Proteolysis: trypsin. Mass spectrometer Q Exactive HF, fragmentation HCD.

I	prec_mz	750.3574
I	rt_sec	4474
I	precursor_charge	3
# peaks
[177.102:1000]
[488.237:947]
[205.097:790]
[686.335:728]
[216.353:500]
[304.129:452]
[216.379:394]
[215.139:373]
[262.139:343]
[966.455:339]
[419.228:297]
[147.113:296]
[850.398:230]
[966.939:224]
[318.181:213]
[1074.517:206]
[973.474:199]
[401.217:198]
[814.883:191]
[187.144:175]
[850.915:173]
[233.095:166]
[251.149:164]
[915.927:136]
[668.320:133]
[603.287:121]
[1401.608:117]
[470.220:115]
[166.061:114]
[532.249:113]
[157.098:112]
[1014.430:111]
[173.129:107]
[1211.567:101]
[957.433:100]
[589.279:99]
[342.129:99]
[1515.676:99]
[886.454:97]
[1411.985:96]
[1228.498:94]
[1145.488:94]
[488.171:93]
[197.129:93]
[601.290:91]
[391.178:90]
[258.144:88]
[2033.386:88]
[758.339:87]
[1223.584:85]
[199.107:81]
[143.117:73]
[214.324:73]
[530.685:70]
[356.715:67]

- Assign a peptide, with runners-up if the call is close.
  GFITMALNSCHTSSLPTPEDK
Estimated confidence: 0.99
Could also be: nothing close

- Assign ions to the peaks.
  a2 = 177.102; y4 = 488.237; b2 = 205.097; y6 = 686.335; int. TMA = 304.129; int. IT = 215.139; y2 = 262.139; y18^2 = 966.455; b4 = 419.228; y1 = 147.113; y16^2 = 850.398; b3 = 318.181; y10 = 1074.517; y9 = 973.474; b4-H2O = 401.217; y15^2 = 814.883; int. IT-CO = 187.144; int. TM = 233.095; y17^2 = 915.927; y6-H2O = 668.320; b6-H2O = 603.287; y13 = 1401.608; y4-H2O = 470.220; b5-H2O = 532.249; y11 = 1211.567; y18-H2O^2 = 957.433; y5 = 589.279; int. PED = 342.129; y14 = 1515.676; y8 = 886.454; int. IT-H2O = 197.129; y3 = 391.178; y14^2 = 758.339; int. PT = 199.107

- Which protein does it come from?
  Prolactin (PRL, P01239), residues 79 to 99 (shared; other genes: 1).